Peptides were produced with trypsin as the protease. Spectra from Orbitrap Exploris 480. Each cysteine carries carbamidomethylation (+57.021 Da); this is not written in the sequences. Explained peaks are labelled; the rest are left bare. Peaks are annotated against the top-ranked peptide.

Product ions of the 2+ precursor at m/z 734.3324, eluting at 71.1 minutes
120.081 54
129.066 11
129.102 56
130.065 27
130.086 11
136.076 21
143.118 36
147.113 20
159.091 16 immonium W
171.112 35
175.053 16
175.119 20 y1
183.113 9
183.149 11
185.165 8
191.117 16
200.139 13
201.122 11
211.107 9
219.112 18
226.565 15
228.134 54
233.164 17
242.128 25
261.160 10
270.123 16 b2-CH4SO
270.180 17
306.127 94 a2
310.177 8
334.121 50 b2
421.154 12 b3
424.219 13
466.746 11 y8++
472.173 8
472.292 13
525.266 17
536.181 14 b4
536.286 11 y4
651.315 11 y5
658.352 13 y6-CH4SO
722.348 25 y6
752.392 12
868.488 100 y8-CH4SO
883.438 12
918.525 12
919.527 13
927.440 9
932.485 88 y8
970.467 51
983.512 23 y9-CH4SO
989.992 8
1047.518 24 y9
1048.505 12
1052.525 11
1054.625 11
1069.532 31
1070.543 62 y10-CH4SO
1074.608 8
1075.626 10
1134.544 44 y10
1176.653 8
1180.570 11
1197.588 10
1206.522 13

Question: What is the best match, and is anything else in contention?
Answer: {"M[+15.9949]WSDPIADM[+15.9949]LTR": "99%"}
Probable co-eluting peptide: GIVQVSMNLTNYK/2 at m/z 733.89, with y1 147.113, b2 171.112, b3 270.180, y2 310.177, y3 424.219, y4 525.266, y6 752.392, y7 883.438, y8 970.467, y9 1069.532, y10 1197.588